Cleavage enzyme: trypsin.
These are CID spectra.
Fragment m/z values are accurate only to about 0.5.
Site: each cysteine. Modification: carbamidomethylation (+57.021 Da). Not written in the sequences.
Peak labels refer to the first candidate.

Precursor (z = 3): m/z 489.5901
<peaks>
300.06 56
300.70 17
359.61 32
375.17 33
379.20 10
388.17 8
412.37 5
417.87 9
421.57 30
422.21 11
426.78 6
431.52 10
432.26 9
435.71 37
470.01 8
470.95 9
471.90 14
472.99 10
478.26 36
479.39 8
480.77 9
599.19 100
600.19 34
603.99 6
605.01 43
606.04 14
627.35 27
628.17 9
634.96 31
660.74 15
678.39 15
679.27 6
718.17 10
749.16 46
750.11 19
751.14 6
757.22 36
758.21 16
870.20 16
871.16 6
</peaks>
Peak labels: 749.16 [y7], 375.17 [y7²⁺], 627.35 [y11²⁺], 359.61 [b6²⁺], 388.17 [b7²⁺], 660.74 [b12²⁺], 412.37 [y4-H2O], 379.20 [b7-H2O²⁺], 750.11 [y7 isotope]
Top candidate: NVYDIIGDM[+15.9949]GLLK
How sure: 90%
Mods: oxidation on M9
Formula: C65H107N15O21S
Calculated mass: 1465.7487 Da
Matched intensity: 24%
Backbone bonds with an ion: 4 of 12
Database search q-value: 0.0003
Residues the ladder does not order: N1-V2, Y3-I6, D8-L12